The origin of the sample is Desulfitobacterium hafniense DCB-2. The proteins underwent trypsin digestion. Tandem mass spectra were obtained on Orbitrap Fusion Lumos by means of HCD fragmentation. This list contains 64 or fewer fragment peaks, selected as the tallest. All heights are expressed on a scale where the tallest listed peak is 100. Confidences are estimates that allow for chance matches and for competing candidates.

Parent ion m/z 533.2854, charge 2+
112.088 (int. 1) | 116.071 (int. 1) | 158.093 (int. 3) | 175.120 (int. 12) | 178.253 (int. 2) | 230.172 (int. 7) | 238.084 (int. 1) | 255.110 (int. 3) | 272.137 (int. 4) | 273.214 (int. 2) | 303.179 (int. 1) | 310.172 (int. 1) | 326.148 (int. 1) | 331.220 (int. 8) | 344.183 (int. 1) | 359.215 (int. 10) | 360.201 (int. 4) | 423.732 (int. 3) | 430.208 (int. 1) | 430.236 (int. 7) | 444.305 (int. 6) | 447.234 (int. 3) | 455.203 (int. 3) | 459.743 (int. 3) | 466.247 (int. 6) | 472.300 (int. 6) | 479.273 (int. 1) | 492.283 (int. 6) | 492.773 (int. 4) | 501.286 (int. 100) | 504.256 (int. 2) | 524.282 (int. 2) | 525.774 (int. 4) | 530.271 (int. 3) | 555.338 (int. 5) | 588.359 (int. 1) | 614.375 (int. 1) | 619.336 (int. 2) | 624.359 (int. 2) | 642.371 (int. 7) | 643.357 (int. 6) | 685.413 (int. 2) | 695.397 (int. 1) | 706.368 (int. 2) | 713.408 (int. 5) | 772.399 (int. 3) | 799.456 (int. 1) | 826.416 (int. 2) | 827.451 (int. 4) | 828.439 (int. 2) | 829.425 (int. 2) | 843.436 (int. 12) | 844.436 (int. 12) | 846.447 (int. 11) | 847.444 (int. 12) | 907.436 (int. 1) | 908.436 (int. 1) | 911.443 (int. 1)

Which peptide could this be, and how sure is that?
(tmt)-ELM(ox)SANR
Confidence: 0.99

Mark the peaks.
[(112.088, "imm(R-NH3)"), (158.093, "y1-NH3"), (175.120, "y1"), (230.172, "intact tag"), (272.137, "y2-NH3"), (331.220, "a1"), (359.215, "b1"), (360.201, "y3"), (430.208, "y4-NH3"), (444.305, "a2"), (447.234, "y4"), (472.300, "b2"), (501.286, "p-CH4SO++"), (524.282, "p-H2O++"), (530.271, "y5-CH4SO"), (555.338, "b3-CH4SO"), (619.336, "b3"), (642.371, "b4-CH4SO"), (643.357, "y6-CH4SO"), (706.368, "b4"), (713.408, "b5-CH4SO"), (827.451, "b6-CH4SO")]

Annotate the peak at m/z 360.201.
m/z 360.201, ion y3, the last 3 residues (ANR), charge 1+.